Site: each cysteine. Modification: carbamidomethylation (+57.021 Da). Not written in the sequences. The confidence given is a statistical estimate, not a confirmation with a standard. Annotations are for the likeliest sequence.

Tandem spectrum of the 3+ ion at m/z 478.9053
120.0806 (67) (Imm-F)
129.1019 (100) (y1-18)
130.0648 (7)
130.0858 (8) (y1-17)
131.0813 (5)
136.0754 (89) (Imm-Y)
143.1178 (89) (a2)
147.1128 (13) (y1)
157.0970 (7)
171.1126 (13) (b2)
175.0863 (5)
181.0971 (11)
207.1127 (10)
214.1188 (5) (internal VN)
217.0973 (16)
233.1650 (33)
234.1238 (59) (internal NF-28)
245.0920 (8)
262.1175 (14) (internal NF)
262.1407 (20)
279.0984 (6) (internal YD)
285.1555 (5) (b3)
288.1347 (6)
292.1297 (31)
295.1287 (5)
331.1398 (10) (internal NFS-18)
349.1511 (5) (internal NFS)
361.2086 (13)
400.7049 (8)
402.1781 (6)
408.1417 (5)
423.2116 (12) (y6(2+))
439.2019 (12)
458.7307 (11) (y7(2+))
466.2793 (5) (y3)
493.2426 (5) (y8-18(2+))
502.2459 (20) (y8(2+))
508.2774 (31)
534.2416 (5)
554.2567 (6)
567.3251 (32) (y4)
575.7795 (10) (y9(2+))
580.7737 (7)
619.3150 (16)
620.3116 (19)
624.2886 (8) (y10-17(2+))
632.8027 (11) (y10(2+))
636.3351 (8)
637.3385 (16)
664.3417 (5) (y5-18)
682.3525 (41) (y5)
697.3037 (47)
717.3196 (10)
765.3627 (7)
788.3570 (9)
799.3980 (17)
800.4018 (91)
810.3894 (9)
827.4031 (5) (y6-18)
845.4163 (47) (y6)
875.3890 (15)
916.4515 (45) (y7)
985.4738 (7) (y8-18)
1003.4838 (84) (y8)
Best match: AVNFSAYDTYRK 99%
PTMs: none | Chemical formula: C65H95N17O20 | Theoretical neutral mass: 1433.6939 Da | Share of listed intensity explained: 61% | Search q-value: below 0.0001 | Organism: Pisum sativum | Measured neutral mass: 1433.694 Da | Residues whose order the peaks leave open: A1-V2, Y10-R11
Likely also present: GVYQFVDK (2+, m/z 478.25): 157.0970 = b2, 262.1407 = y2, 361.2086 = y3, 508.2774 = y4, 636.3351 = y5, 799.3980 = y6

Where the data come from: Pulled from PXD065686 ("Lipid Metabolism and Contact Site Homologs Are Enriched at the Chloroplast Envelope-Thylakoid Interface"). Sample organism: Lathyrus oleraceus. Experimental condition: material: chloroplast membrane fraction; extract: sucrose gradient membrane fraction, in-gel tryptic digest. The digestion used trypsin. Data acquired on Orbitrap Eclipse.